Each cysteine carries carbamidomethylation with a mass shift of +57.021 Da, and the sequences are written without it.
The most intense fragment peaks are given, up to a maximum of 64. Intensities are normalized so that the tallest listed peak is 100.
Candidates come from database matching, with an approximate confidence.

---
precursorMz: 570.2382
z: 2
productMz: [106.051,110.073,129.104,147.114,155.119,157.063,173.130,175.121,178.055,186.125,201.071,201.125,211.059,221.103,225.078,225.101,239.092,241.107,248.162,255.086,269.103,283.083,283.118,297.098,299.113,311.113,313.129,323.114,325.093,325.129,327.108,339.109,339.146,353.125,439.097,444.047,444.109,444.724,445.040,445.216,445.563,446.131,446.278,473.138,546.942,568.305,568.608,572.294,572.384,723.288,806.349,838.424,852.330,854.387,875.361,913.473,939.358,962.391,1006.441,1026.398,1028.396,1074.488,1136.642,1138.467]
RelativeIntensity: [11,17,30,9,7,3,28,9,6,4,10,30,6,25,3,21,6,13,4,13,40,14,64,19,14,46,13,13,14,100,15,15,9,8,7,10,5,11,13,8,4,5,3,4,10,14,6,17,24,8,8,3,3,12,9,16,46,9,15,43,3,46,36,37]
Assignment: unknown
Measured neutral mass: 1138.462 Da

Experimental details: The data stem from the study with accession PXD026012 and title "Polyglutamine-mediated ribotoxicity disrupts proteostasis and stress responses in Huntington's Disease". The study covers Homo sapiens and Mus musculus. Sample conditions: method: HCD, Orbitrap MS/MS peak list (MaxQuant). Protease: trypsin. Where isotope peaks gave a fragment's charge, it was converted to its singly charged m/z.